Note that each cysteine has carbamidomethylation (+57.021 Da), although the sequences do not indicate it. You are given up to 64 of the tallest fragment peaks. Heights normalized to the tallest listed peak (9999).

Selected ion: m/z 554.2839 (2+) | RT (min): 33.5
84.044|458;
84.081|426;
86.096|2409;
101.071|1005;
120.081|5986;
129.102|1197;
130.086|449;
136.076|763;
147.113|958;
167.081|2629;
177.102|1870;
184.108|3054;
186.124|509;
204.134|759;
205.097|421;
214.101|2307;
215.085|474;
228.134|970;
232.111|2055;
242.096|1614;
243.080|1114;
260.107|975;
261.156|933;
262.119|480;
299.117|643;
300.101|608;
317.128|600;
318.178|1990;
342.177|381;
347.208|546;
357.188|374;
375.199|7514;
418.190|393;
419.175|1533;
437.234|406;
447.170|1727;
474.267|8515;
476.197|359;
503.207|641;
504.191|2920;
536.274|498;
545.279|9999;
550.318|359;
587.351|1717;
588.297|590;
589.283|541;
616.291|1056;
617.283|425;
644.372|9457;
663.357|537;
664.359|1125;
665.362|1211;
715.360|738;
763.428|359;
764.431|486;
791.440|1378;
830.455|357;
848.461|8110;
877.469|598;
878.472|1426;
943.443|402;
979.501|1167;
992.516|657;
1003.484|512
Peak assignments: 84.044 immonium Q-NH3, 84.081 immonium K-NH3, 86.096 immonium L/I, 101.071 a1, 120.081 immonium F, 129.102 y1-H2O, 130.086 y1-NH3, 147.113 y1, 177.102 internal GF-CO, 186.124 y2-H2O, 204.134 y2, 205.097 internal GF, 232.111 a2, 242.096 b2-H2O, 243.080 b2-NH3, 260.107 b2, 261.156 y3, 262.119 internal GFG, 299.117 b3-H2O, 300.101 b3-NH3, 317.128 b3, 318.178 y4, 375.199 y5, 447.170 b4-NH3, 474.267 y6, 503.207 b5-H2O, 504.191 b5-NH3, 545.279 p-H2O++, 587.351 y7, 616.291 b6-H2O, 644.372 y8, 715.360 b7-H2O, 791.440 y9, 848.461 y10, 943.443 b11-H2O, 979.501 y11
Best candidate: QMGFGIVGGGGK
How sure: very strong, 99%
Mass error: -0.9 ppm
Backbone bonds with an ion: 11 of 11
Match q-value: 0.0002
Neutral mass: 1106.553 Da
Cleavage: one end was not made by the enzyme
Order not fixed by the main ion series: none

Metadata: The sample was taken from Prevotella intermedia ATCC 25611 = DSM 20706. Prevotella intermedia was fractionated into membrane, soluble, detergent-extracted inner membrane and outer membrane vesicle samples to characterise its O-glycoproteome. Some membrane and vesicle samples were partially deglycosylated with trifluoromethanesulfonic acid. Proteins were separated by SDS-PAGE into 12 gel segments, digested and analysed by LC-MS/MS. Sample details: strain: ATCC 25611. Enzymatic digestion was performed using trypsin. Recorded on Orbitrap Fusion Lumos.